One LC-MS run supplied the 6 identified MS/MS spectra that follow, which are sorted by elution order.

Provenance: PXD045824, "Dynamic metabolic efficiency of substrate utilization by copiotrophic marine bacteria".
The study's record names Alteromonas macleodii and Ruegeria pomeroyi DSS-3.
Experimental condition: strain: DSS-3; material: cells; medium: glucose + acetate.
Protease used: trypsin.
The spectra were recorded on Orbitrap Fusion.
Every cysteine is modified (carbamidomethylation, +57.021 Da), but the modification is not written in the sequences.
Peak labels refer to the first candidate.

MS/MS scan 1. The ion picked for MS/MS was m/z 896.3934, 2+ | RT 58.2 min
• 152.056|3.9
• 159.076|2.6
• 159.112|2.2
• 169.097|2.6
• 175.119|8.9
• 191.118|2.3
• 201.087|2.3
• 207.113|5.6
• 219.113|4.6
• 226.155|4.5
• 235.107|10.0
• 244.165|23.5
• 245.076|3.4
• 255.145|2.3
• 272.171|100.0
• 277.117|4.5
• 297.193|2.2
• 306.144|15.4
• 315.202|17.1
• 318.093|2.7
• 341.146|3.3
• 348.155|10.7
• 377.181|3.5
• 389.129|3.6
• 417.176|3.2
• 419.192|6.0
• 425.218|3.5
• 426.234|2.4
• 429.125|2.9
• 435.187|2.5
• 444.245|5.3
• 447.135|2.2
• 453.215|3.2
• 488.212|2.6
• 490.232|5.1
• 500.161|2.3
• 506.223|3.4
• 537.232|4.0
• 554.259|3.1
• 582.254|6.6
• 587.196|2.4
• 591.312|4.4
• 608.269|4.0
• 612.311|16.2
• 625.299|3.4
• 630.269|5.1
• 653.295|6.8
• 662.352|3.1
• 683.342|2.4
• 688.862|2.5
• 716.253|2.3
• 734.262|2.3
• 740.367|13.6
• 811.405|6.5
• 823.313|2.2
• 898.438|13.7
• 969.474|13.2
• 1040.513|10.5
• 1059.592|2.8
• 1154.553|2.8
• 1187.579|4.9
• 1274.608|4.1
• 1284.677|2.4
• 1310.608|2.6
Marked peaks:
m/z 175.119: y(1)
m/z 272.171: y(2)
m/z 612.311: y(5)
m/z 683.342: y(6)
m/z 740.367: y(7)
m/z 811.405: y(8)
m/z 898.438: y(9)
m/z 969.474: y(10)
m/z 1040.513: y(11)
m/z 1187.579: y(12)
m/z 1274.608: y(13)
m/z 159.076: b(2)
m/z 389.129: b(4)
m/z 823.313: b(8)
m/z 255.145: y(2)-17
m/z 500.161: b(5)-18
m/z 587.196: b(6)-18
m/z 734.262: b(7)-18
m/z 169.097: int. AP
m/z 191.118: int. FA-28
m/z 207.113: int. SF-28
m/z 219.113: int. FA
m/z 235.107: int. SF
m/z 245.076: int. DE
m/z 306.144: int. SFA
m/z 318.093: int. SDD
m/z 341.146: int. PQD
m/z 377.181: int. SFAA
m/z 435.187: int. ESFA
m/z 447.135: int. SDDE
Putative peptide: ASDDESFAASAGAPQDPR, 0.99
Molecular formula: C73H110N22O31

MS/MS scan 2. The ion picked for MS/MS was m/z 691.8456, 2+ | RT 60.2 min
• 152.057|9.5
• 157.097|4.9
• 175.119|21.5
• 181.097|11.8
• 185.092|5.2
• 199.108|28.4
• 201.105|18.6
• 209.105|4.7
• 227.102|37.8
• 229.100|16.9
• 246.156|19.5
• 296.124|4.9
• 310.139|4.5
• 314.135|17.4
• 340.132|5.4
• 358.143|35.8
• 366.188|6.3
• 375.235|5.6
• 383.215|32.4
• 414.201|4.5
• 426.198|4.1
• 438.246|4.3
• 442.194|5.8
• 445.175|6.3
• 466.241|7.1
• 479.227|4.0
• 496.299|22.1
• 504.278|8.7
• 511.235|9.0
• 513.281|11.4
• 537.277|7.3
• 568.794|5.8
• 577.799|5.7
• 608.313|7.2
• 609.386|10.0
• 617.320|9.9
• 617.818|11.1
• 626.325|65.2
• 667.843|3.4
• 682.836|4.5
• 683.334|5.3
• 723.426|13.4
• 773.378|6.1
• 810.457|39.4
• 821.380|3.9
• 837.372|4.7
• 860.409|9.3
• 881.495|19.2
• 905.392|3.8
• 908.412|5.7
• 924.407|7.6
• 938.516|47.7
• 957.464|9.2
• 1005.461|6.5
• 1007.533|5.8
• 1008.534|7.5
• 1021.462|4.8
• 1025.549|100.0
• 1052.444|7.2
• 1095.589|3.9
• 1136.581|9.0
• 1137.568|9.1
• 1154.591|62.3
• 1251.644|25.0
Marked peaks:
m/z 175.119: y(1)
m/z 246.156: y(2)
m/z 383.215: y(3)
m/z 496.299: y(4)
m/z 609.386: y(5)
m/z 723.426: y(6)
m/z 810.457: y(7)
m/z 881.495: y(8)
m/z 938.516: y(9)
m/z 1025.549: y(10)
m/z 513.281: y(10)(2+)
m/z 1154.591: y(11)
m/z 577.799: y(11)(2+)
m/z 1251.644: y(12)
m/z 626.325: y(12)(2+)
m/z 229.100: b(2)
m/z 358.143: b(3)
m/z 445.175: b(4)
m/z 366.188: y(3)-17
m/z 1007.533: y(10)-18
m/z 504.278: y(10)-18(2+)
m/z 1136.581: y(11)-18
m/z 1137.568: y(11)-17
m/z 568.794: y(11)-18(2+)
m/z 617.320: y(12)-18(2+)
m/z 617.818: y(12)-17(2+)
m/z 340.132: b(3)-18
m/z 201.105: a(2)
m/z 682.836: precursor-18(2+)
m/z 683.334: precursor-17(2+)
m/z 199.108: int. PE-28
m/z 209.105: int. HA
m/z 227.102: int. PE
m/z 296.124: int. PES-18
m/z 314.135: int. PES
m/z 442.194: int. PESGA
Putative peptide: MPESGASNLLHAR, 0.99
Molecular formula: C57H95N19O19S

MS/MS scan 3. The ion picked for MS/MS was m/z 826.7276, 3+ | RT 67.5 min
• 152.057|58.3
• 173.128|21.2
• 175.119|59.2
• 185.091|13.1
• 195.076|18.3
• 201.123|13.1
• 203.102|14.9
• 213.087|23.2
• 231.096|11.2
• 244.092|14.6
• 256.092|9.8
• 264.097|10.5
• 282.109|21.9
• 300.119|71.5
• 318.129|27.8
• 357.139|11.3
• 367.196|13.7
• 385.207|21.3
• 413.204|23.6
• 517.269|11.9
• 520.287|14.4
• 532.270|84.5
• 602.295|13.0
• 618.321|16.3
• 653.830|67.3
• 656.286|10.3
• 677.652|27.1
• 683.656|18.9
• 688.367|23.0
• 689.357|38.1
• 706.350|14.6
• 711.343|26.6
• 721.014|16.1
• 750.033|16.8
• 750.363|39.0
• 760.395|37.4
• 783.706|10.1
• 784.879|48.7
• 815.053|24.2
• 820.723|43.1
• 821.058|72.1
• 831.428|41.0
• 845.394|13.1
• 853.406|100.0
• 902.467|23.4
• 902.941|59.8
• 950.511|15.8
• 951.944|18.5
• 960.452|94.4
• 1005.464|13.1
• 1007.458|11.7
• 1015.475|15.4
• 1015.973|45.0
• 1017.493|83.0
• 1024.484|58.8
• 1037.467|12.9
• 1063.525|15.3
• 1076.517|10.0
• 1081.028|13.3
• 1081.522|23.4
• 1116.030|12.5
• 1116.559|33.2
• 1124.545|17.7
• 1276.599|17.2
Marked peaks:
m/z 175.119: y(1)
m/z 520.287: y(4)
m/z 706.350: y(6)
m/z 1063.525: y(9)
m/z 532.270: y(9)(2+)
m/z 653.830: y(11)(2+)
m/z 711.343: y(12)(2+)
m/z 784.879: y(13)(2+)
m/z 853.406: y(14)(2+)
m/z 902.941: y(15)(2+)
m/z 960.452: y(16)(2+)
m/z 1024.484: y(17)(2+)
m/z 1081.028: y(18)(2+)
m/z 1124.545: y(19)(2+)
m/z 750.033: y(19)(3+)
m/z 231.096: b(2)
m/z 318.129: b(3)
m/z 951.944: y(16)-17(2+)
m/z 1015.475: y(17)-18(2+)
m/z 1015.973: y(17)-17(2+)
m/z 1116.030: y(19)-17(2+)
m/z 213.087: b(2)-18
m/z 300.119: b(3)-18
m/z 413.204: b(4)-18
m/z 656.286: b(6)-18
m/z 203.102: a(2)
m/z 820.723: precursor-18(3+)
m/z 821.058: precursor-17(3+)
m/z 173.128: int. SI-28
m/z 201.123: int. SI
m/z 244.092: int. QD
m/z 750.363: y(19)(3+) 13C
m/z 1081.522: y(18)(2+) 13C
Putative peptide: ETSIQDVHFDKDSNRGEITMR, 0.99
Molecular formula: C102H164N32O38S
Probably co-isolated: ADSTCVDAAAATAAAER, 2+, precursor 825.87. Ions: y(5) 517.269, y(6) 618.321, y(7) 689.357, y(8) 760.395, y(9) 831.428, y(10) 902.467, y(11) 1017.493, y(12) 1116.559, y(13) 1276.599

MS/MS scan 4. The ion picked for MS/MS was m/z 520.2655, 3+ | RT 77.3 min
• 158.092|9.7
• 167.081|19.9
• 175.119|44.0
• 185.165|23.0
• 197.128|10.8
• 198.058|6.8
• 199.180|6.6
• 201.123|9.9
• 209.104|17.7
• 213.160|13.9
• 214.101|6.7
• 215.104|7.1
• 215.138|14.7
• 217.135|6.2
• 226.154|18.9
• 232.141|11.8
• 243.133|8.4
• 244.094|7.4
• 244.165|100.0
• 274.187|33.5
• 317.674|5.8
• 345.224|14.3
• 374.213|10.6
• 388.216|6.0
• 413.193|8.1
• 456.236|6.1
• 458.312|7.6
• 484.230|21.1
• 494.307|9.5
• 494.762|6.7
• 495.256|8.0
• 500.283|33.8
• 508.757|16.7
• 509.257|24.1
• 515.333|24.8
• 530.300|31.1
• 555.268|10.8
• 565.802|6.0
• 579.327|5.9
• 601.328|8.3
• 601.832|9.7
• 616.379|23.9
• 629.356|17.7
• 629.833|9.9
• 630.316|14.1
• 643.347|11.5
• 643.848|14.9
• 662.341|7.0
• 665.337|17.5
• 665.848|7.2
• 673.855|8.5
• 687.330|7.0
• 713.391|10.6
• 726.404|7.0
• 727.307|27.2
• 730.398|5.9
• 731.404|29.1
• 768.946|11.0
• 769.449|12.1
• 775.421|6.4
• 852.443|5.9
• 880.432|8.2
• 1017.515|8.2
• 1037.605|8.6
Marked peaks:
m/z 175.119: y(1)
m/z 515.333: y(4)
m/z 508.757: y(8)(2+)
m/z 630.316: y(10)(2+)
m/z 158.092: y(1)-17
Putative peptide: AVEKDADWELINR, 0.90
Molecular formula: C68H107N19O23
Probably co-isolated: HAGFAAGDVDTGLIGR, 3+, precursor 519.60. Ions: b(2) 209.104, y(2) 232.141, y(3) 345.224, b(4) 413.193, y(4) 458.312, b(5) 484.230, b(6) 555.268, y(6) 616.379, y(7) 731.404

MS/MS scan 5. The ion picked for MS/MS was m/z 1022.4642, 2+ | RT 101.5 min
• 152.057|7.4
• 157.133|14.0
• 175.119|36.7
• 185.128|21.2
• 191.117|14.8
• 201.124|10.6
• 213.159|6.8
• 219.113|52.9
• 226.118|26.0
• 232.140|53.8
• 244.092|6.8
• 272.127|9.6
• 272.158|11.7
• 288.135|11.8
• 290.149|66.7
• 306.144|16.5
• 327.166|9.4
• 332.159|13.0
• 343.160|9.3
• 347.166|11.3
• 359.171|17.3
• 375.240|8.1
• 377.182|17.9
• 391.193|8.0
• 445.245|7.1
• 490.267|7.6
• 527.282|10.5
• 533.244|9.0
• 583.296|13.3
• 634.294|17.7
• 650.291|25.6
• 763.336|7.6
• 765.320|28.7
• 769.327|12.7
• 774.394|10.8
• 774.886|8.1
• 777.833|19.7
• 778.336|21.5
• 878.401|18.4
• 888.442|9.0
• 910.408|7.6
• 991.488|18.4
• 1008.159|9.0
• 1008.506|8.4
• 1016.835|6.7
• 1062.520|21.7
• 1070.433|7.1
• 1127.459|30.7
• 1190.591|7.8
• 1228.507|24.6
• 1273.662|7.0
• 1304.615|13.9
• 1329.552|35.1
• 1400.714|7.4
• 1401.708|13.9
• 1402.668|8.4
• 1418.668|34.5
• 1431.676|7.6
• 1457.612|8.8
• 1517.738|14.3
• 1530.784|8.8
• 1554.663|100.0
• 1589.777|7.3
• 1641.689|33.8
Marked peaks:
m/z 175.119: y(1)
m/z 232.140: y(2)
m/z 347.166: y(3)
m/z 533.244: y(4)
m/z 634.294: y(5)
m/z 763.336: y(6)
m/z 910.408: y(7)
m/z 1070.433: y(8)
m/z 1127.459: y(9)
m/z 1228.507: y(10)
m/z 1329.552: y(11)
m/z 1457.612: y(12)
m/z 1554.663: y(13)
m/z 777.833: y(13)(2+)
m/z 1641.689: y(14)
m/z 219.113: b(2)
m/z 290.149: b(3)
m/z 490.267: b(5)
m/z 769.327: y(13)-17(2+)
m/z 191.117: a(2)
m/z 201.124: int. LS
m/z 226.118: int. PQ
m/z 272.158: int. ALS
m/z 288.135: int. TW
m/z 327.166: int. PQT
m/z 778.336: y(13)(2+) 13C
Putative peptide: FAALSPQTTGCFETWDGR, 0.99
Molecular formula: C90H130N24O29S
Probably co-isolated: ALVGDAVNNQALIDQMTDR, 2+, precursor 1022.51. Ions: b(2) 185.128, y(3) 391.193, b(6) 527.282, y(5) 650.291, y(6) 765.320, y(7) 878.401, y(8) 991.488, y(9) 1062.520, y(12) 1418.668, y(13) 1517.738

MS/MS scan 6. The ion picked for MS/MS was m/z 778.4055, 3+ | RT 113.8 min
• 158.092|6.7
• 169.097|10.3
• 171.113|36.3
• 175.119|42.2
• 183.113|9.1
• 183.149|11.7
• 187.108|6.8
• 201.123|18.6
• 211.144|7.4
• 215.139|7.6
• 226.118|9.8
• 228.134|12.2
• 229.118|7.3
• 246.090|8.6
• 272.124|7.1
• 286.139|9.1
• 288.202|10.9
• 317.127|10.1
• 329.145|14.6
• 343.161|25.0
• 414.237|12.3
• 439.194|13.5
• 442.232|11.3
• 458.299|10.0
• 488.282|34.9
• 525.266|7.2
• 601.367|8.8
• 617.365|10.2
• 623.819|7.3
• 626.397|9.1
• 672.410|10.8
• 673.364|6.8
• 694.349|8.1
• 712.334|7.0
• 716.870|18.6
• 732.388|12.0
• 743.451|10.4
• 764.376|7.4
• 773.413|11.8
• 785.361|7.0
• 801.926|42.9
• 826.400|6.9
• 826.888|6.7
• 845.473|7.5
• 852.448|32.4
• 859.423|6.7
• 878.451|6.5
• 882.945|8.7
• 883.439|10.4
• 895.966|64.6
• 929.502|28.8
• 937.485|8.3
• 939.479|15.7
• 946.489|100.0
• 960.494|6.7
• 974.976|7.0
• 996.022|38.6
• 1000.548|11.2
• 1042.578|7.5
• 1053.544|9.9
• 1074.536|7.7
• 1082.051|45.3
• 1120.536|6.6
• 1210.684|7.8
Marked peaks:
m/z 175.119: y(1)
m/z 488.282: y(4)
m/z 623.819: y(11)(2+)
m/z 716.870: y(13)(2+)
m/z 773.413: y(14)(2+)
m/z 801.926: y(15)(2+)
m/z 852.448: y(16)(2+)
m/z 895.966: y(17)(2+)
m/z 946.489: y(18)(2+)
m/z 996.022: y(19)(2+)
m/z 1053.544: y(20)(2+)
m/z 1082.051: y(21)(2+)
m/z 171.113: b(2)
m/z 228.134: b(3)
m/z 343.161: b(4)
m/z 442.232: b(5)
m/z 158.092: y(1)-17
m/z 937.485: y(18)-18(2+)
m/z 525.266: b(6)-18
m/z 414.237: a(5)
m/z 169.097: int. SV-18
m/z 183.113: int. VT-18
m/z 187.108: int. SV
m/z 201.123: int. VT
m/z 272.124: int. GDV
m/z 286.139: int. IGD
Putative peptide: GIGDVTSTGLSVGSTEIRDAIER, 0.99
Molecular formula: C96H165N29O38